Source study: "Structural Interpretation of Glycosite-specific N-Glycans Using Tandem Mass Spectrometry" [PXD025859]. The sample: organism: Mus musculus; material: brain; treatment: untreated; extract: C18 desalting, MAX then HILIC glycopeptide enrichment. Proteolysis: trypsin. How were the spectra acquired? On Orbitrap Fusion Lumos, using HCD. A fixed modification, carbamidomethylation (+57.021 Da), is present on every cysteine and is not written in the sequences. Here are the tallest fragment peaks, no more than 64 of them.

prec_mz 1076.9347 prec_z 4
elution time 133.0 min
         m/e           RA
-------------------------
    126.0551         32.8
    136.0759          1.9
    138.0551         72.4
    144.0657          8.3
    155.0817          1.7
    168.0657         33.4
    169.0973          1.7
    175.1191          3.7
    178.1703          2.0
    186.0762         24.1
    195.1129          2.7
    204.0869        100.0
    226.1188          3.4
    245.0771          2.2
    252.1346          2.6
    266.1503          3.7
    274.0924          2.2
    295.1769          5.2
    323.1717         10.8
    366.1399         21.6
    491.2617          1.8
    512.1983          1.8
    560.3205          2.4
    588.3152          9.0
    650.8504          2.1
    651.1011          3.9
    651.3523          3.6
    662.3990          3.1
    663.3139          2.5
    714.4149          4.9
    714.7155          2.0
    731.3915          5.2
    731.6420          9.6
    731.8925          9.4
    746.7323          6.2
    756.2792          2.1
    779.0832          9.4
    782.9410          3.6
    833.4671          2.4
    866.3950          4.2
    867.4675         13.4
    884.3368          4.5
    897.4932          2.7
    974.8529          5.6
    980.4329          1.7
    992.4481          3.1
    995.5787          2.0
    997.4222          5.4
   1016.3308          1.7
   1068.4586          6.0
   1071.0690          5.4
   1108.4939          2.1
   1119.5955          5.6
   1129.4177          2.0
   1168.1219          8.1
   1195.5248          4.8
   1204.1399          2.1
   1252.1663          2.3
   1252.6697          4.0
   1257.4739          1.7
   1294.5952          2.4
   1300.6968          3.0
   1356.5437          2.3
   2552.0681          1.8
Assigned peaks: nothing assigned
Best hit: no reliable match
Observed mass: 4303.710 Da